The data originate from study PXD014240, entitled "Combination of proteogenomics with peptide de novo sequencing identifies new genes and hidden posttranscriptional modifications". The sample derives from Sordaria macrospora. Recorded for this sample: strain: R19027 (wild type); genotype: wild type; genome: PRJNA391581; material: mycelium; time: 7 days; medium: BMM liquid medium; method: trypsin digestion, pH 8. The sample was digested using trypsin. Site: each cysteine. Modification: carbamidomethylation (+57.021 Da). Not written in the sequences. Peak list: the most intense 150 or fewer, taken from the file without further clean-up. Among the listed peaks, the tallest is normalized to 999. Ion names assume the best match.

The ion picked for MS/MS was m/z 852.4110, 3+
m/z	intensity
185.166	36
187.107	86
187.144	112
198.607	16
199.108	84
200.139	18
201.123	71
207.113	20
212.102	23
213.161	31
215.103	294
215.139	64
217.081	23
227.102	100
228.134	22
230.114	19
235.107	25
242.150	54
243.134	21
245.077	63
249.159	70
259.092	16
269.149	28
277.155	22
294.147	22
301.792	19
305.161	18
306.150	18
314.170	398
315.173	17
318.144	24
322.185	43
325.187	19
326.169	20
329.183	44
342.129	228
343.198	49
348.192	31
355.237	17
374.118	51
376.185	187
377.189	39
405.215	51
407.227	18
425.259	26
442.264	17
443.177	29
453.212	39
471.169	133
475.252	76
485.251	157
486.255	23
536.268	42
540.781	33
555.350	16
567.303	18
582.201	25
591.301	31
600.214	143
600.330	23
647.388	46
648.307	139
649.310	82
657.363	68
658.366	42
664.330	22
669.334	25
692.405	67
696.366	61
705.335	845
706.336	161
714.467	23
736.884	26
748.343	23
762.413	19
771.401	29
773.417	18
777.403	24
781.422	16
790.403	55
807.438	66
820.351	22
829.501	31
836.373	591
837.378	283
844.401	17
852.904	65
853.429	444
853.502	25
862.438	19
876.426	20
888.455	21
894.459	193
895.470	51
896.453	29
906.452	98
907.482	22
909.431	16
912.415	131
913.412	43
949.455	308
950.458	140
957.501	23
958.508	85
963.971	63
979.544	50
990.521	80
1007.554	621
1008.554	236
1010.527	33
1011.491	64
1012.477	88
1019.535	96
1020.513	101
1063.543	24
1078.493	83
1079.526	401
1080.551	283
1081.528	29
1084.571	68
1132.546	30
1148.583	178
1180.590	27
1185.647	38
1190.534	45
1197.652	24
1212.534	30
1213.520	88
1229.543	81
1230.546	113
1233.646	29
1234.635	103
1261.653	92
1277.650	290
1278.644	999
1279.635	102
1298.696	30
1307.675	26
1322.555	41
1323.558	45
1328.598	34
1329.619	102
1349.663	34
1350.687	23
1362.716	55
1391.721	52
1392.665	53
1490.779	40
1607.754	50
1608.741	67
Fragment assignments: 201.123: b(2), 305.161: y(2)-NH3, 322.185: y(2), 326.169: int(DLP), 329.183: b(3), 342.129: int(PED), 374.118: int(EDE), 442.264: b(4), 471.169: int(PEDE), 485.251: y(3), 486.255: y(3) 13C, 555.350: b(5), 600.214: int(PEDEE), 648.307: y(4), 649.310: y(4) 13C, 692.405: b(6), 705.335: y(5), 706.336: y(5) 13C, 762.413: b(7)-NH3, 836.373: y(6), 837.378: y(6) 13C, 894.459: b(8), 895.470: b(8) 13C, 949.455: y(7), 950.458: y(7) 13C, 990.521: b(9)-NH3, 1007.554: b(9), 1008.554: b(9) 13C, 1078.493: y(8), 1190.534: y(9)-NH3, 1233.646: b(11), 1322.555: y(10), 1323.558: y(10) 13C
Peptide: TVQLLHSDLPEDEELMGYYFR, probability 0.99
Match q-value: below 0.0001 | Source protein: AMP-dependent synthetase/ligase domain-containing protein (SMACR_06058, A0A8S8ZJX8) | Taxon: Sordaria macrospora | Measured neutral mass: 2554.211 Da